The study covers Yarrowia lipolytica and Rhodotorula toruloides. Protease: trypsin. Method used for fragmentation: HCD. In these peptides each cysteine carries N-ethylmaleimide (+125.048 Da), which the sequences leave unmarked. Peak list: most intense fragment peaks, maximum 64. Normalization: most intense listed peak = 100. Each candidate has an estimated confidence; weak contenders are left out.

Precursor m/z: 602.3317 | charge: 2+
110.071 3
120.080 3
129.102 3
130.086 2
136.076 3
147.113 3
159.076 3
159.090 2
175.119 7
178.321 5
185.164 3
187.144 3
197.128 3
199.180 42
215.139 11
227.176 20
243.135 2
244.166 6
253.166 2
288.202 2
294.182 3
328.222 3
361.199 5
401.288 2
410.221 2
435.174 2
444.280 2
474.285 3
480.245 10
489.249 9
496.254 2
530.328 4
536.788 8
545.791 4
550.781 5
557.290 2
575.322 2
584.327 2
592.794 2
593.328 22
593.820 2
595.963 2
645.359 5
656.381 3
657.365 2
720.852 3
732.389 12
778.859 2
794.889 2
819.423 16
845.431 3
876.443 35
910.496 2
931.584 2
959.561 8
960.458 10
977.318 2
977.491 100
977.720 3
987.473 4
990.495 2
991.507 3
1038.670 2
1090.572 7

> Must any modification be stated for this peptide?
No, none.

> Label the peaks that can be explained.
[(175.12, "y1"), (288.20, "y2"), (401.29, "y3"), (530.33, "y4"), (645.36, "y5"), (732.39, "y6"), (819.42, "y7"), (876.44, "y8"), (977.49, "y9"), (489.25, "y9^2+"), (1090.57, "y10"), (545.79, "y10^2+"), (227.18, "b2"), (328.22, "b3"), (960.46, "y9-NH3"), (480.25, "y9-H2O^2+"), (536.79, "y10-H2O^2+"), (199.18, "a2"), (593.33, "p-H2O^2+"), (593.82, "p-NH3^2+"), (159.08, "int TG"), (187.14, "int LT-CO"), (197.13, "int LT-H2O"), (215.14, "int LT"), (243.14, "int EL")]

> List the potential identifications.
1. LLTGSSDELIR (prob. 99%)

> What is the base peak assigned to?
The peak at m/z 977.491 is the ion y9, which here means the last 9 residues (TGSSDELIR), charge 1+.

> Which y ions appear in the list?
y1, y2, y3, y4, y5, y6, y7, y8, y9 and y10.